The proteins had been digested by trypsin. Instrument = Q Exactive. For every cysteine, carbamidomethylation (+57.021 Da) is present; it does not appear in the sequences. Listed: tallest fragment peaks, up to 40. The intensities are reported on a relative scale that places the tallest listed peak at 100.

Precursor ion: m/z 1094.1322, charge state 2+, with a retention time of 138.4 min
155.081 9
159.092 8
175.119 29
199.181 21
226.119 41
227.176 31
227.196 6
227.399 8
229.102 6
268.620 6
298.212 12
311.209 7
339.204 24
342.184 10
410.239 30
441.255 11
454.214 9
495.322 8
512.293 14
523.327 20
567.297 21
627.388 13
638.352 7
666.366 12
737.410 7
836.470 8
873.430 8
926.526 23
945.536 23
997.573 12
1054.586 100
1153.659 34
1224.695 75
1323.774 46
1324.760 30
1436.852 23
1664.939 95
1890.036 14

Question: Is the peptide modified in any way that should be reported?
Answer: Nope.

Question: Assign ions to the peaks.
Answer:
175.119 → y1 +R
627.388 → y5
926.526 → y8 +GEL
997.573 → y9 +A
1054.586 → y10 +G
1153.659 → y11 +V
1224.695 → y12 +A
1323.774 → y13 +V
1436.852 → y14 +L
1664.939 → y16 +PM
1890.036 → y19 +PGA
945.536 → y19²⁺
227.176 → b2 +II
298.212 → b3 +A
523.327 → b6 +PGA
199.181 → a2
155.081 → int(PG)
226.119 → int(APG)
229.102 → int(PM)
339.204 → int(IAPG)
342.184 → int(PML)
441.255 → int(PMLV)
454.214 → int(PGAPM)
512.293 → int(PMLVA)
567.297 → int(PGAPML)

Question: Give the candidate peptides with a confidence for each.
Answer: IIAPGAPMLVAVGAGELPELIR
Confidence in the match: near certain, 99%

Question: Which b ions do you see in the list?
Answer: b2, b3 and b6.